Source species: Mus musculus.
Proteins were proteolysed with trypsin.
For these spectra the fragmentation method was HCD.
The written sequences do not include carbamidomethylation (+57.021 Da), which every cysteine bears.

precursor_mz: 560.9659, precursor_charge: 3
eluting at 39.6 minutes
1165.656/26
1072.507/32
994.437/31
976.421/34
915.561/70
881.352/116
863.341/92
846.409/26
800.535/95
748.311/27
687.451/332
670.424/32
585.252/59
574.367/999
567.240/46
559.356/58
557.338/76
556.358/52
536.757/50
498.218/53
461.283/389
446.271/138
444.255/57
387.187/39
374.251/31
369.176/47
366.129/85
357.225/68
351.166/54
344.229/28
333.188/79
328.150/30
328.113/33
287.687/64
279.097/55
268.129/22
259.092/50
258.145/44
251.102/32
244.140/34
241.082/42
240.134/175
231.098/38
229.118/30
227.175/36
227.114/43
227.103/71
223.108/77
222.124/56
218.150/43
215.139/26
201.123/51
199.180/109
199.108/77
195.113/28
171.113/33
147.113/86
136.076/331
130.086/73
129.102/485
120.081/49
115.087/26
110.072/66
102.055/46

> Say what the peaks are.
mz,ion
147.113,y1 +K
218.150,y2 +A
374.251,y3 +R
461.283,y4 +S
574.367,y5 +L
287.687,y5++
687.451,y6 +I
344.229,y6++
800.535,y7 +L
915.561,y8 +D
1165.656,y10 +SY
258.145,b2 +EK
387.187,b3 +E
881.352,b7
994.437,b8 +L
129.102,y1-H2O
130.086,y1-NH3
201.123,y2-NH3
357.225,y3-NH3
444.255,y4-NH3
556.358,y5-H2O
557.338,y5-NH3
670.424,y6-NH3
240.134,b2-H2O
369.176,b3-H2O
498.218,b4-H2O
585.252,b5-H2O
748.311,b6-H2O
863.341,b7-H2O
976.421,b8-H2O
102.055,a1
199.180,internal LI-CO
223.108,internal SY-CO
227.175,internal LI
229.118,internal DL
231.098,internal EE-CO
241.082,internal EE-H2O
244.140,internal SR
251.102,internal SY
259.092,internal EE
279.097,internal YD
366.129,internal SYD
136.076,Imm-Y

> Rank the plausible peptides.
EKEESYDLILSRAK [99%]

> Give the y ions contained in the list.
y1, y2, y3, y4, y5, y6, y7, y8 and y10.

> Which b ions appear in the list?
b2, b3, b7 and b8.